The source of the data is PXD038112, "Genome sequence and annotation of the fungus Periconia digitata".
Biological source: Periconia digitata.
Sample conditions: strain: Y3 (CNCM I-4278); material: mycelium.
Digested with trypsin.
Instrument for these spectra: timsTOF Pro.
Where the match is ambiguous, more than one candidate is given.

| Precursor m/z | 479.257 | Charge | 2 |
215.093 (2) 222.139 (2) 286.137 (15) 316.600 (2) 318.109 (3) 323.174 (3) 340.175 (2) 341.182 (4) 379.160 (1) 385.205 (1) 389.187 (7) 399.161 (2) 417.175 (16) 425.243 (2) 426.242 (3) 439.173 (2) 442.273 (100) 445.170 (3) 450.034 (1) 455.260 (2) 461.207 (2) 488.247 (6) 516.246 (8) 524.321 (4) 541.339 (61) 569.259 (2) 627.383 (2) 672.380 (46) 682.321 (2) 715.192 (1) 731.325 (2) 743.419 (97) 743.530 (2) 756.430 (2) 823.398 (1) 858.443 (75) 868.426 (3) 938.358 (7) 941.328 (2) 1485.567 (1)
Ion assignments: 286.14: b3, 318.11: internal DAM, 399.16: b4-H2O, 417.18: b4, 425.24: y4-NH3, 442.27: y4, 488.25: a5, 516.25: b5, 524.32: y5-NH3, 541.34: y5, 672.38: y6, 743.42: y7, 858.44: y8
Call: VDAMVPIGR
Confidence: 0.99
Also possible: none close
Elemental formula: C41H72N12O12S
Monoisotopic mass: 956.5113 Da
Matched intensity: 87%
Bonds covered: 5 of 8
Precursor neutral mass: 956.499 Da
Cleavage: one end was not made by the enzyme